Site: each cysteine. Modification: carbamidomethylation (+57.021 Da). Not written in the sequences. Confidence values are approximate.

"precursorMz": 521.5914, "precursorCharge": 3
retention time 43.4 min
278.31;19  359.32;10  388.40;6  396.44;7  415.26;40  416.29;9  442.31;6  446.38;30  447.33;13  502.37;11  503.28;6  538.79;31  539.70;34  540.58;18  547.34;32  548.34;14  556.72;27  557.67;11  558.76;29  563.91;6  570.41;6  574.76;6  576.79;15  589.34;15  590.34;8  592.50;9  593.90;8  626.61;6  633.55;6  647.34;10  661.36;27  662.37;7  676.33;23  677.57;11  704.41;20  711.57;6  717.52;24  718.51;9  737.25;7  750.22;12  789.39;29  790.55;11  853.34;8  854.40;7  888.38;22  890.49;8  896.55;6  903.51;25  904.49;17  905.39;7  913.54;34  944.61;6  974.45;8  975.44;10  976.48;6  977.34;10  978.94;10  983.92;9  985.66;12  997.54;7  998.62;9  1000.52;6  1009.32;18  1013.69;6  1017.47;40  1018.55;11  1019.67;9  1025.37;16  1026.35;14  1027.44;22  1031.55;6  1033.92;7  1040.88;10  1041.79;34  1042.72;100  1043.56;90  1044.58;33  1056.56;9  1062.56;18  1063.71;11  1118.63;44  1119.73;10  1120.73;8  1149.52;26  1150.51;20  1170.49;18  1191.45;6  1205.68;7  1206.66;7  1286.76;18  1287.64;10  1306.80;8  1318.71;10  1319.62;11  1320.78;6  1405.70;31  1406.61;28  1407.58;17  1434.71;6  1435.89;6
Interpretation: LM[+15.9949]HSSSLNNTSISR
Certainty: near certain, 99%
Next best: n/a
Error: +0.3 ppm; Bond coverage: 13 of 13; Protein's organism: Mus musculus; Neutral mass: 1561.752 Da; Order taken from the database: none
Peak annotations:
- c10, 1118.63
- c3, 415.26
- c9, 1017.47
- z5, 547.34
- c13, 1405.70
- z4, 446.38
- c7, 789.39
- z6, 661.36
- z11, 1149.52
- c8, 903.51
- z13++, 717.52
- c6, 676.33
- z8, 888.38
- c2, 278.31
- z10, 1062.56
- z12, 1286.76
- c5, 589.34
- c4, 502.37
- c12, 1318.71
- z9, 975.44
- z3, 359.32
- c11, 1205.68

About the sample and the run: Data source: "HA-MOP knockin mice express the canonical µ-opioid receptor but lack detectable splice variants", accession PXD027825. Biological source: Mus musculus. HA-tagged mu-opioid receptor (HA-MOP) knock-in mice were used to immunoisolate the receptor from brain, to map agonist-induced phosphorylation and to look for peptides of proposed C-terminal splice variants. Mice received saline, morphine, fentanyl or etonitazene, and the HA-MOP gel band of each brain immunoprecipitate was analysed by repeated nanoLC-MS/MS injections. Sample details: material: brain HA immunoprecipitate, HA-MOP gel band; genotype: HA-MOP knock-in (HA-tagged Oprm1); treatment: etonitazene; dose: 30 µg/kg i.p; time: 30 min; extract: anti-HA immunoprecipitation, in-gel tryptic digest. Peptides were produced with trypsin as the protease. Spectra were recorded on LTQ Orbitrap Velos using ETD fragmentation. Fragment masses are of low resolution, good to about 0.5 m/z.